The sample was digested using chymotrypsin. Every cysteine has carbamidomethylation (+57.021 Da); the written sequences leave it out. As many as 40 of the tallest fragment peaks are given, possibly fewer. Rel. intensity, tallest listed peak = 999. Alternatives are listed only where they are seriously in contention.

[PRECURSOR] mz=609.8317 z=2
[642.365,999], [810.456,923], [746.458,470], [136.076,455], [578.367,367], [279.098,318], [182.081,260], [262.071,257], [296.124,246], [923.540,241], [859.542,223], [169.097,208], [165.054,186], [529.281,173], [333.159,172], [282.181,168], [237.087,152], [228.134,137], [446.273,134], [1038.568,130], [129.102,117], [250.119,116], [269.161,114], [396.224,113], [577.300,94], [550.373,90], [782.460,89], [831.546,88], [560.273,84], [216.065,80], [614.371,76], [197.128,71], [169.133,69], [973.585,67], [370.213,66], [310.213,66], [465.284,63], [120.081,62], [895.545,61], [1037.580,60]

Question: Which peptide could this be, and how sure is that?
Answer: KGM(+15.99)PVLPALNY (0.99)

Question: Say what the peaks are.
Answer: 182.081 y1; 296.124 y2; 577.300 y5; 333.159 b3; 529.281 b5; 642.365 b6; 370.213 b7 2+; 810.456 b8; 923.540 b9; 1037.580 b10; 279.098 y2-NH3; 560.273 y5-NH3; 169.097 b2-NH3; 269.161 b3-CH4SO; 465.284 b5-CH4SO; 578.367 b6-CH4SO; 746.458 b8-CH4SO; 859.542 b9-CH4SO; 973.585 b10-CH4SO; 614.371 a6; 782.460 a8; 895.545 a9; 169.133 internal-PV-CO; 197.128 internal-PV; 228.134 internal-LN; 282.181 internal-LPA; 310.213 internal-PVL; 396.224 internal-PALN; 136.076 Imm-Y

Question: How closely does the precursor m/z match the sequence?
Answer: The error is +0.8 ppm relative to the theoretical m/z of 609.8312.

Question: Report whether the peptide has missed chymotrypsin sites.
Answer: Missed after L9; count 1.

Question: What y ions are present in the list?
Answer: y1, y2 and y5.

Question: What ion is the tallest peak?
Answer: The signal at m/z 642.365 corresponds to b6, namely the first 6 residues (KGMPVL), charge 1+.